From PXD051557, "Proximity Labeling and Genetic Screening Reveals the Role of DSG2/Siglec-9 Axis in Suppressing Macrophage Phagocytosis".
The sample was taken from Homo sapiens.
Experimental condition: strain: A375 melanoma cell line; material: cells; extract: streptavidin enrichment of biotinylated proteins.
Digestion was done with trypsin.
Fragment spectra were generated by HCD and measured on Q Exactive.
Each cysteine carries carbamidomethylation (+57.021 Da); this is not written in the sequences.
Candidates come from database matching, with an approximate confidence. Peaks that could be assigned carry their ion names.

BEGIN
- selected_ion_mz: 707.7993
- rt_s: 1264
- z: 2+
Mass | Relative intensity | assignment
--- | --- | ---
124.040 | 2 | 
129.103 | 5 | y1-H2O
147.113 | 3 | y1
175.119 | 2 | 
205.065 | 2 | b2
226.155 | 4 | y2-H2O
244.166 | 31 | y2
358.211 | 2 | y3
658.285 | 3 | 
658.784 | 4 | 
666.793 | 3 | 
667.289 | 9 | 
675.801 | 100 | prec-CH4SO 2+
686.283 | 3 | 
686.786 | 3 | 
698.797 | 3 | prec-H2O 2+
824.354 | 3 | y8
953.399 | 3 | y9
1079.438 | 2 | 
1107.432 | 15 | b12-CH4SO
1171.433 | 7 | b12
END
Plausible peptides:
- GM[+15.9949]GTVEGGDQSNPK, carrying a sodium ion in place of a proton (+21.982 Da) at an undetermined site (40%)
- anything else (60%)
Measured neutral mass: 1413.584 Da